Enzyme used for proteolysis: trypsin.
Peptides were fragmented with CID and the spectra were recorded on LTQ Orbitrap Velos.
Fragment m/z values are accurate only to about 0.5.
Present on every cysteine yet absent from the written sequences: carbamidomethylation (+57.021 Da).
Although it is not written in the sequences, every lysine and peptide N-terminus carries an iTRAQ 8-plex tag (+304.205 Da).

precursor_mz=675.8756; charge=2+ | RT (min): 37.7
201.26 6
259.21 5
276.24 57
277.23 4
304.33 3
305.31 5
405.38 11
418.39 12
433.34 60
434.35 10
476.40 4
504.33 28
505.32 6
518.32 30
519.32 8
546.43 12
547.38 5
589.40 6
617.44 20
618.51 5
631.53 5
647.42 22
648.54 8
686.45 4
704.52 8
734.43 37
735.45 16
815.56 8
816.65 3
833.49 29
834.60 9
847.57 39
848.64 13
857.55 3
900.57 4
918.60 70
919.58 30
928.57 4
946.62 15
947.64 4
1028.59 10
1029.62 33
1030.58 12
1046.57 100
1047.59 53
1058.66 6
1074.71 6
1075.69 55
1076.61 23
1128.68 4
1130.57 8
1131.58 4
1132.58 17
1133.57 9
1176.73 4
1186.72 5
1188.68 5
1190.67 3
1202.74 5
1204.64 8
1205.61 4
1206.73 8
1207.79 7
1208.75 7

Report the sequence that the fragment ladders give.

Neutral precursor mass: 1349.737 Da, from m/z 675.8756 at charge 2+.

Series: y; read from: C-terminus; start: water plus a proton (19.018):
y2 276.24: +257.22 = a gap that could be A + W, or C(+57.02) + P, or E + Q, or R + T
y4 518.32: +242.08 = a gap that could be E + L/I, or N + Q
y5 647.42: +129.10 = E
y6 734.43: +87.01 = S
y7 847.57: +113.14 = L/I
y8 918.60: +71.03 = A
Delta (MH+ - last y): 432.14 = Q with the terminal +304.21

b series from the N-terminal end, starting value H+ (1.007):
b1 433.34: +432.33 = Q with the terminal +304.21
b2 504.33: +70.99 = A
b3 617.44: +113.11 = L/I
b4 704.52: +87.08 = S
b5 833.49: +128.97 = E
b6 946.62: +113.13 = L/I
b7 1075.69: +129.07 = E
b8 1176.73: +101.04 = T
Final b -> MH+ less water: 156.00 = R

Answer: the peptide is QALSEIETR, with calculated mass 1349.746 Da. The steps do not tell L from I, so the letters chosen there are not shown by the ladders.

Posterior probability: 99%
Peak annotations: y2-NH3 259.21, y2 276.24, a1 405.38, b1 433.34, b1 isotope 434.35, a2 476.40, b2 504.33, b2 isotope 505.32, y4 518.32, y4 isotope 519.32, a3 589.40, b3 617.44, b3 isotope 618.51, y5 647.42, y5 isotope 648.54, b4-H2O 686.45, b4 704.52, y6 734.43, y6 isotope 735.45, b5-H2O 815.56, b5 833.49, b5 isotope 834.60, y7 847.57, y7 isotope 848.64, y8-H2O 900.57, y8 918.60, y8 isotope 919.58, b6-H2O 928.57, b6 946.62, b6 isotope 947.64, b7-NH3 1058.66, b7 1075.69, b7 isotope 1076.61, b8 1176.73